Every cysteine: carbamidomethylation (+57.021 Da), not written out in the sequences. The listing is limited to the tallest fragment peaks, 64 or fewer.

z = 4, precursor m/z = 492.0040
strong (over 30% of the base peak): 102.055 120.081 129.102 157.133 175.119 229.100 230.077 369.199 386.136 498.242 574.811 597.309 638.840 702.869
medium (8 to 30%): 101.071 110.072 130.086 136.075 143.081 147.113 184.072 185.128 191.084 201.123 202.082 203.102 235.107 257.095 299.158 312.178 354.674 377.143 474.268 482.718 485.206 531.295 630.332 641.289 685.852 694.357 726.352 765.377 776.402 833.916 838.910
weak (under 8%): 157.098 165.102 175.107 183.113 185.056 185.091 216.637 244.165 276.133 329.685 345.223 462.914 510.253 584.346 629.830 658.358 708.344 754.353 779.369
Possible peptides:
1. AINDFQQSFQKPETRR	very strong
PTMs: none | Molecular formula: C85H133N27O27 | Calculated mass: 1963.9864 Da | Mass error: +0.2 ppm | Intensity explained: 39% | Species: Homo sapiens | Order not shown by the fragments: A1-I2, F9-K11, P12-E13, T14-R15
Fragment matches:
ion	m/z
a_2	157.133
y_10^2	638.840
imm F	120.081
y_1	175.119
imm E	102.055
y_9^2	574.811
y_11^2	702.869
y_12^2	776.402
y_11-NH3^2	694.357
b_2	185.128
imm Q	101.071
y_10-NH3^2	630.332
y_8^2	531.295
y_13^2	833.916
internal NDF	377.143
y_5^2	329.685
y_5	658.358
y_3^2	216.637
y_10-H2O^2	629.830

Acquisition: The analysed material came from Homo sapiens. The sample: material: ejaculated spermatozoa. The peptides result from digestion with trypsin. Fragmentation was carried out by HCD.